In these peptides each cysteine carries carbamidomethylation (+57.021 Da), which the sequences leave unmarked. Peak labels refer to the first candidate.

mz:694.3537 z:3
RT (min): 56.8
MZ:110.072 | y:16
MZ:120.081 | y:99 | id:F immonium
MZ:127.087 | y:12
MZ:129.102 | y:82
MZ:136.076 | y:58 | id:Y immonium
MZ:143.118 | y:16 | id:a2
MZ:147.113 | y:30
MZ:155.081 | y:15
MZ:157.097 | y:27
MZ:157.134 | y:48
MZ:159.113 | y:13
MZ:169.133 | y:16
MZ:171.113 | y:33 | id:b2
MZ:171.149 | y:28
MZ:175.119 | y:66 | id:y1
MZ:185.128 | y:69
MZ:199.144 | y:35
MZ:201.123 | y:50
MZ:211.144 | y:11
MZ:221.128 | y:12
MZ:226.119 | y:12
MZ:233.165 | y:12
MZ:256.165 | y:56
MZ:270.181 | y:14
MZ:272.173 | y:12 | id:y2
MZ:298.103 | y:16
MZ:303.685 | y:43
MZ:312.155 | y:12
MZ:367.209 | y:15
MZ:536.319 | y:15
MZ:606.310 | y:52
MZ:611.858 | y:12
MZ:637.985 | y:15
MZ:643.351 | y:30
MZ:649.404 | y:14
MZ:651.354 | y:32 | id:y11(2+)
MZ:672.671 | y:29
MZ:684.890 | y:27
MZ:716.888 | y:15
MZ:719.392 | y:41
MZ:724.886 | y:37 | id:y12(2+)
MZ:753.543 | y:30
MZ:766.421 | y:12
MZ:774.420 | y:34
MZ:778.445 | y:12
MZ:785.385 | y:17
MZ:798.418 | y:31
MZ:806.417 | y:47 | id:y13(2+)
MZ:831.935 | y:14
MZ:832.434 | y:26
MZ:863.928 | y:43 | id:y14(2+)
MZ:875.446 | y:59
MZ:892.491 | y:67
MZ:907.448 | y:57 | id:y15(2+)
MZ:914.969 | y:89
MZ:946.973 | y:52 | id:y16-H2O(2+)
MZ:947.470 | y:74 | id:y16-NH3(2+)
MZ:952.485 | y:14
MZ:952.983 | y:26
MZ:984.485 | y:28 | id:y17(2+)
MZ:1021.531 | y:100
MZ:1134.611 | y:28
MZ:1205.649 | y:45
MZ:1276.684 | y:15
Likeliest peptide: LGPSDYFGEIALLM[Dioxidation]NRPR
Reliability: leaning
Other possibilities: -
Precursor neutral mass: 2080.039 Da

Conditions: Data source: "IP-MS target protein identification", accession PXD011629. Experimental condition: material: SDS-PAGE gel band of immunoprecipitate; treatment: immunoprecipitation with monoclonal antibody; extract: antibody pull-down, in-gel digest. For digestion, trypsin was used. Fragmentation method: HCD.